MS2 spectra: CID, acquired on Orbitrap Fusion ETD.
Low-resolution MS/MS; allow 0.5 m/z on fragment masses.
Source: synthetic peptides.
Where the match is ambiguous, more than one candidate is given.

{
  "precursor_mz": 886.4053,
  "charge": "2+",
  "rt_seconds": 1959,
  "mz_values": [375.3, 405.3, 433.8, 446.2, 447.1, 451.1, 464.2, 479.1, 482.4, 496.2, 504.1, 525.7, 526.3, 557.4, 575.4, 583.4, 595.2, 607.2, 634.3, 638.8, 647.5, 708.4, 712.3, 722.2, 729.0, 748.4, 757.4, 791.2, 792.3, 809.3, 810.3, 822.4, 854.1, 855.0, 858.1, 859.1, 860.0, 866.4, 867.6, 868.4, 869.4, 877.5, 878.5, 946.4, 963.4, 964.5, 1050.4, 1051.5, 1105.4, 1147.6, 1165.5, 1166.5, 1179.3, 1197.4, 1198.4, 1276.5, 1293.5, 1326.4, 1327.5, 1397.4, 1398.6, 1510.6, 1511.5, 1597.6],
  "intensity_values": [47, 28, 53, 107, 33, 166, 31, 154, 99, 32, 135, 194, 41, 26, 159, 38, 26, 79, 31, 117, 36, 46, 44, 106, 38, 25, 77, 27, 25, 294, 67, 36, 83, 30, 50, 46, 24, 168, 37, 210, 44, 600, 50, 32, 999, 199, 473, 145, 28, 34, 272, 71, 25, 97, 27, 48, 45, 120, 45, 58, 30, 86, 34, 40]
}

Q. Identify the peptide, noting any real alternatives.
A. (pyro)-QFGYQDSPGPHEALSR, probability 99%

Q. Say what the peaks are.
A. y3 (375.3); y4 (446.2); y5 (575.4); y6 (712.3); y8 (866.4); y8(2+) (433.8); y9 (963.4); y9(2+) (482.4); y10 (1050.4); y10(2+) (525.7); y11 (1165.5); y11(2+) (583.4); y12 (1293.5); y12(2+) (647.5); y13(2+) (729.0); y14(2+) (757.4); b4 (479.1); b5 (607.2); b6 (722.2); b11 (1197.4); b12 (1326.4); b13 (1397.4); b14 (1510.6); b15 (1597.6); y11-18 (1147.6); y12-17 (1276.5); b7-18 (791.2); b11-18 (1179.3); a4 (451.1); b7 or y7 (809.3); parent-18(2+) (877.5); y4 iso1 (447.1); y8 iso1 (867.6); y9 iso1 (964.5); y10 iso1 (1051.5); y11 iso1 (1166.5); b11 iso1 (1198.4); b12 iso1 (1327.5); b13 iso1 (1398.6); b14 iso1 (1511.5)

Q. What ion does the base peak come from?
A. Peak m/z 963.4 -> y9: the last 9 residues (PGPHEALSR), charge 1+.

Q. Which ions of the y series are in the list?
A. y3, y4, y5, y6, y8, y9, y10, y11, y12, y13 and y14.

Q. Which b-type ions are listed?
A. b4, b5, b6, b11, b12, b13, b14 and b15.

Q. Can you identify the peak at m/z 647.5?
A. m/z 647.5 is assigned as y12(2+), that is, the last 12 residues (QDSPGPHEALSR), charge 2+.